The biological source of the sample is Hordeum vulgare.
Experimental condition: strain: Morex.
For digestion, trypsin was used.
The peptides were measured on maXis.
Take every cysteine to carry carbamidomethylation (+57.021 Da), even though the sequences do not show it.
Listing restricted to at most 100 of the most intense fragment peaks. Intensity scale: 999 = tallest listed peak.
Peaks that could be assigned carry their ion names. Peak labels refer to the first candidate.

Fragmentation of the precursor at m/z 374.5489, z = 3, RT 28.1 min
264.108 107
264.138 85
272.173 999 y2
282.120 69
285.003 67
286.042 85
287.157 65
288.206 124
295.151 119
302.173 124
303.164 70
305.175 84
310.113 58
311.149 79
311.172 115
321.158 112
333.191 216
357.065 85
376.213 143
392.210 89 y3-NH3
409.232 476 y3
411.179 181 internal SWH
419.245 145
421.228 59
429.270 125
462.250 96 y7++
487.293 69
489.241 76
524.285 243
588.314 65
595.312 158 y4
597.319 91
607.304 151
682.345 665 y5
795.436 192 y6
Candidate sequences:
#1 VVQLSWHPR	almost certain, 99%
Modified residues: none
Calculated monoisotopic mass: 1120.6142 Da
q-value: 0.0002
Taxon: Hordeum vulgare
Observed mass: 1120.625 Da
Stretches of unproven order: P8-R9